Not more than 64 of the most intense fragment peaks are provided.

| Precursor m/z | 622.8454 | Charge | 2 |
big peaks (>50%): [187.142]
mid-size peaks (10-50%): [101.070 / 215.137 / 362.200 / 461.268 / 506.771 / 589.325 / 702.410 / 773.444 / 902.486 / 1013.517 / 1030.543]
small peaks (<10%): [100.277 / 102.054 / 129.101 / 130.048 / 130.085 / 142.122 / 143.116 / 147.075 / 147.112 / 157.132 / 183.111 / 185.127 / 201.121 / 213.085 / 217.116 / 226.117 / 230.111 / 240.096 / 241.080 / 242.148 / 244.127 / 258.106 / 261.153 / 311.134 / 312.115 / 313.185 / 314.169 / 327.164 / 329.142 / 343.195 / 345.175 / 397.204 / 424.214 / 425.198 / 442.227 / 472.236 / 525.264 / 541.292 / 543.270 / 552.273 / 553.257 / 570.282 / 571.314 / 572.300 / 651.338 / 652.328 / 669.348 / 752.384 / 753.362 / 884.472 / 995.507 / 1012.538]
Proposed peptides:
1) TIQEALQVTNK (near certain, 99%)
Modified residues: none
Intensity explained: 86%
Backbone bonds with an ion: 9 of 10
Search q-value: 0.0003
Organism: Blautia producta
Precursor neutral mass: 1243.676 Da
Order taken from the database: T1-I2
Peak assignments: a2 at 187.14 | y9-H2O²⁺ at 506.77 | y9 at 1030.54 | y7 at 773.44 | y8 at 902.49 | y9-NH3 at 1013.52 | y3 at 362.20 | Q immonium at 101.07 | y6 at 702.41 | y4 at 461.27 | y5 at 589.33 | b2 at 215.14 | y2 at 261.15 | int(QE) at 258.11 | y5-NH3 at 572.30 | y1-H2O at 129.10 | int(IQ) at 242.15 | b3 at 343.20 | int(QEA) at 329.14 | y9-H2O at 1012.54 | int(QE-CO) at 230.11 | int(VT) at 201.12 | int(IQEA) at 442.23 | y8-H2O at 884.47 | y1 at 147.11 | int(ALQ) at 313.19 | E immonium at 102.05 | b5 at 543.27 | y2-NH3 at 244.13 | y5-H2O at 571.31 | int(EAL) at 314.17 | int(AL) at 185.13 | b5-H2O at 525.26 | b4 at 472.24 | y3-NH3 at 345.18 | int(QE-H2O) at 240.10 | y1-NH3 at 130.09 | int(AL-CO) at 157.13 | int(QEA-H2O) at 311.13 | int(VT-H2O) at 183.11

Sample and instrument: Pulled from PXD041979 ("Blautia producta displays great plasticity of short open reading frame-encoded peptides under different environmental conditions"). This one is from Blautia producta ATCC 27340 = DSM 2950. Recorded for this sample: strain: DSM 2950; genome: CP039126; material: cells; time: exponential phase; medium: YCFA; extract: low-molecular-weight fraction, basic depletion (ACN/TEAB). Enzyme used for proteolysis: trypsin. The spectra were recorded with HCD fragmentation.